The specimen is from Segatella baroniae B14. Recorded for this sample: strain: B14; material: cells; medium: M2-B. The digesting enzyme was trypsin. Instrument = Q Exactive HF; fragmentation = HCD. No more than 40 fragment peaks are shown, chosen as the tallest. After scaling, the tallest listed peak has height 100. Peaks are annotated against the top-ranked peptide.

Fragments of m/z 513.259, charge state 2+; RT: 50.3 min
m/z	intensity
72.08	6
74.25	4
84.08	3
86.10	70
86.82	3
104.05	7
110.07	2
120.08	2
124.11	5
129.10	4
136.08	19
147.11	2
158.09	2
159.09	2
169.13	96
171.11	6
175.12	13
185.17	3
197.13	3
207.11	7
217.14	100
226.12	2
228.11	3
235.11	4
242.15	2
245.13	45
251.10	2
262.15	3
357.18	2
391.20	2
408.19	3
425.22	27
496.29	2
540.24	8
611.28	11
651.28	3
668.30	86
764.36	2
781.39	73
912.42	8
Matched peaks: y1 +R (175.12), y2 +S (262.15), y3 +Y (425.22), y4 +D (540.24), y5 +A (611.28), y6 +G (668.30), y7 +I (781.39), y7(2+) (391.20), y8 +M (912.42), b2 +LM (245.13), b7 (764.36), y1-NH3 (158.09), y3-NH3 (408.19), y6-NH3 (651.28), a2 (217.14), internal IG (171.11), internal IGA (242.15), internal YS (251.10), internal IGAD (357.18), L/I immonium (86.10), M immonium (104.05), Y immonium (136.08)
Best hit: LMIGADYSR
Reliability: confident, 99%
Monoisotopic mass: 1024.5012 Da
Explained intensity: 76%
Bond coverage: 8 of 8
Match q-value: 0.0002
From protein: Putative membrane protein (PBR_0437, D8DUF7)
Protein positions: 430-438
Taxon: Segatella baroniae
Measured neutral mass: 1024.503 Da
Residues the ladder does not order: none